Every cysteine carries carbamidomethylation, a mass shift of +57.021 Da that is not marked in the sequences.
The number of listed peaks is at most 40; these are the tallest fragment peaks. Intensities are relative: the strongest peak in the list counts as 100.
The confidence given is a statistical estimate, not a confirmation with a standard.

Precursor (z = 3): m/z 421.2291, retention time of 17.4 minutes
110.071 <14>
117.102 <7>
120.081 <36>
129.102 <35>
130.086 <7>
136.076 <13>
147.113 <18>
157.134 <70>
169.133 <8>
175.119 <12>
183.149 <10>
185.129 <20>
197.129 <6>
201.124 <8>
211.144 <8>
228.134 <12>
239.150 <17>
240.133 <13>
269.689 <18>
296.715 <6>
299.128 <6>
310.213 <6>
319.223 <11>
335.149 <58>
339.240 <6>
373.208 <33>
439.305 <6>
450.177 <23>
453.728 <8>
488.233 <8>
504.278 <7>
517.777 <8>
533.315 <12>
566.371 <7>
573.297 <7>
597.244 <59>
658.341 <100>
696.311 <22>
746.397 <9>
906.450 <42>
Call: VQKPIVFDCR (confident)
Mods: only the fixed ones; Chemical formula: C56H92N16O15S; Calculated mass: 1260.6649 Da; Share of listed intensity explained: 40%; Bonds covered: 7 of 9; Precursor neutral mass: 1260.665 Da; Peptide ends: one end was not made by the enzyme; Residues the ladder does not order: V1-Q2, P4-I5
Identified fragments:
m/z 597.244: y4
m/z 335.149: y2
m/z 906.450: y7
m/z 120.081: imm F
m/z 450.177: y3
m/z 696.311: y5
m/z 228.134: b2
m/z 175.119: y1
m/z 453.728: y7(2+)
m/z 517.777: y8(2+)
m/z 573.297: y9-17(2+)
m/z 566.371: b5
m/z 339.240: KPI internal
m/z 299.128: y4(2+)
m/z 310.213: PIV internal

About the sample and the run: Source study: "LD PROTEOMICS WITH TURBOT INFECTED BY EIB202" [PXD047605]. The biological source of the sample is Scophthalmus maximus. The sample: material: liver lipid droplets; time: 48 hours post-injection; treatment: PBS injection (control). Protease: trypsin. Fragmentation was carried out by HCD, with Q Exactive HF as the instrument.